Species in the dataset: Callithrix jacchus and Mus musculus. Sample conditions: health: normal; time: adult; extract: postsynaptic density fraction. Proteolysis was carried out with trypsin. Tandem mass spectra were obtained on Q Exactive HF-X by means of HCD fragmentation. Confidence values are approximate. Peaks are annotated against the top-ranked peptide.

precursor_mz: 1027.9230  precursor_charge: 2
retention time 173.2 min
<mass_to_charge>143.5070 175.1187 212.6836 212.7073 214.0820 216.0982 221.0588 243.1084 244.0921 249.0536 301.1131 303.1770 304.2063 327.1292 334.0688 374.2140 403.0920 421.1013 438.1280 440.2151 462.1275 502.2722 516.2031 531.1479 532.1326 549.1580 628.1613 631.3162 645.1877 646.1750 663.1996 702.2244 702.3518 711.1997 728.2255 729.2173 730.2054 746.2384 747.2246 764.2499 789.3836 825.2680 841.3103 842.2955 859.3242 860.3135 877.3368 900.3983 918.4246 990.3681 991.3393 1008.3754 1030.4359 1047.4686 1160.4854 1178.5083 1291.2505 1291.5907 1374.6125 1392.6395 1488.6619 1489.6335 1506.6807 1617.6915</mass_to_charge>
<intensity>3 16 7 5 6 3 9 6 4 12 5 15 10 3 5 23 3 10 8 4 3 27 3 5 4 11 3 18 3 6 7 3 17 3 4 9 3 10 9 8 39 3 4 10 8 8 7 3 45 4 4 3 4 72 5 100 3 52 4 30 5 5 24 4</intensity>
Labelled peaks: 175.1187 y1 | 216.0982 internal NT | 221.0588 a2 | 243.1084 internal QN | 244.0921 internal DQ | 249.0536 b2 | 301.1131 internal GDQ | 303.1770 y2 | 334.0688 internal C[Carboxymethyl]GD | 374.2140 y3 | 403.0920 b4-H2O | 421.1013 b4 | 462.1275 internal C[Carboxymethyl]GDQ | 502.2722 y4 | 531.1479 b5-H2O | 532.1326 b5-NH3 | 549.1580 b5 | 631.3162 y5 | 645.1877 b6-H2O | 646.1750 b6-NH3 | 663.1996 b6 | 702.3518 y6 | 746.2384 b7-H2O | 747.2246 b7-NH3 | 764.2499 b7 | 789.3836 y7 | 859.3242 b8-H2O | 860.3135 b8-NH3 | 877.3368 b8 | 918.4246 y8 | 990.3681 b9-H2O | 991.3393 b9-NH3 | 1008.3754 b9 | 1030.4359 y9-NH3 | 1047.4686 y9 | 1178.5083 y10 | 1291.5907 y11 | 1392.6395 y12 | 1488.6619 y13-H2O | 1506.6807 y13
Possible identities:
1. SC[Carboxymethyl]GDQNTLMEESAEQAQR (confidence 0.99)
PTMs: carboxymethylation on C2; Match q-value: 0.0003; Cleavage: one end was not made by the enzyme; Order not shown by the fragments: S1-C2, G3-D4